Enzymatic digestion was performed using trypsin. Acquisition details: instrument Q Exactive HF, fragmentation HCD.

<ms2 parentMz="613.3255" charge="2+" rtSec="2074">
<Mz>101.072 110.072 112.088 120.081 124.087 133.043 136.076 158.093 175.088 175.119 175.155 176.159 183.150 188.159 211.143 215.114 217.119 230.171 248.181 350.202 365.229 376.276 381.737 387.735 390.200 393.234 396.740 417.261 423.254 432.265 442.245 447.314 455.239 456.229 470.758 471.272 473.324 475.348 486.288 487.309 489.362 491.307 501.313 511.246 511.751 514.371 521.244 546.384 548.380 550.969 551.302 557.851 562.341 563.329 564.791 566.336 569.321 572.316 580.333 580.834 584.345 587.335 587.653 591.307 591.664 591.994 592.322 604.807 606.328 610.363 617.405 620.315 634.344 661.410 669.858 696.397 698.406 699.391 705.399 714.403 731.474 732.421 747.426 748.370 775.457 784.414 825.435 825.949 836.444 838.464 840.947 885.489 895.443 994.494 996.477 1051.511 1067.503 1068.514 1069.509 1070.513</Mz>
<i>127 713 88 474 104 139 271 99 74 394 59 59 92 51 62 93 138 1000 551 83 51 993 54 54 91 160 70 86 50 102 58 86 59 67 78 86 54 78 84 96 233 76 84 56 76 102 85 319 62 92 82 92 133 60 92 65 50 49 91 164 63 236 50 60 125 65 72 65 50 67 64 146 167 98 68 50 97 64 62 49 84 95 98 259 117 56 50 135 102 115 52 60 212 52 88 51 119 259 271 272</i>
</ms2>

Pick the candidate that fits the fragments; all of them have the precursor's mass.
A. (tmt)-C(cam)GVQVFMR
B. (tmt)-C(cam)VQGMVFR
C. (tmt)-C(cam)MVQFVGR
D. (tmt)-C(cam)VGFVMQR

Final answer: C, (tmt)-C(cam)MVQFVGR.

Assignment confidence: very strong, 99%
Identified fragments:
230.17 → cleaved tag
120.08 → F immonium
175.12 → y1
748.37 → b4
895.44 → b5
620.32 → b3
133.04 → C(cam) immonium
101.07 → Q immonium
836.44 → y7
158.09 → y1-NH3
215.11 → y2-NH3
390.20 → b1
112.09 → R-NH3 immonium
521.24 → b2
592.32 → a3
604.81 → precursor-NH3²⁺
705.40 → y6
994.49 → b6
1051.51 → b7
606.33 → y5